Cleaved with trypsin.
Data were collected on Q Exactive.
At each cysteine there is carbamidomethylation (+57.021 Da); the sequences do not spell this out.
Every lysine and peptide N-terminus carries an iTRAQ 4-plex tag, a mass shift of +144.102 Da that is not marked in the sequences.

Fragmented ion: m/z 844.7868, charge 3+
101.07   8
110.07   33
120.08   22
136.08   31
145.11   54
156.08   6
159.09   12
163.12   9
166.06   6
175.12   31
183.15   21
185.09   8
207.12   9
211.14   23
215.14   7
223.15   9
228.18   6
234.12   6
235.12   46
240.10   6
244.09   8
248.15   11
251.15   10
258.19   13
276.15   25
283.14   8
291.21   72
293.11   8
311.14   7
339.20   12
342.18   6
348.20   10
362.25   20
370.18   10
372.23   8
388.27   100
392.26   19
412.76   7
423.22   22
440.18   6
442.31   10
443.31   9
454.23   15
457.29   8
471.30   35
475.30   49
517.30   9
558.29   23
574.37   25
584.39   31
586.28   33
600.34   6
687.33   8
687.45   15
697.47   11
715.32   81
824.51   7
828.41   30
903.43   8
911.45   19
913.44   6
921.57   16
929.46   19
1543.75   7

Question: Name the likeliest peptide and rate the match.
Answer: MFYEITPIQDQTPHLVSPK
Confidence in the match: very high, 99%

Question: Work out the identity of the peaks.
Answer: [(101.07, "imm. Q"), (110.07, "imm. H"), (120.08, "imm. F"), (136.08, "imm. Y"), (145.11, "whole tag"), (183.15, "int. PI-CO"), (185.09, "int. SP"), (207.12, "int. PH-CO"), (211.14, "int. PI"), (215.14, "int. IT"), (223.15, "int. HL-CO"), (235.12, "int. PH"), (244.09, "int. QD"), (248.15, "a1"), (251.15, "int. HL"), (276.15, "b1"), (283.14, "int. FY-CO"), (291.21, "y1"), (293.11, "int. YE"), (311.14, "int. FY"), (339.20, "int. PIQ"), (348.20, "int. PHL"), (388.27, "y2"), (412.76, "y6^2"), (423.22, "b2"), (440.18, "int. FYE"), (454.23, "int. PIQD"), (457.29, "y3-H2O"), (475.30, "y3"), (558.29, "a3"), (574.37, "y4"), (586.28, "b3"), (687.33, "a4"), (687.45, "y5"), (715.32, "b4"), (824.51, "y6"), (828.41, "b5"), (911.45, "b6-H2O"), (921.57, "y7"), (929.46, "b6")]

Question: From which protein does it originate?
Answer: Leucine rich repeat containing 37A (Lrrc37a, B1AWG4), residues 1991 to 2009.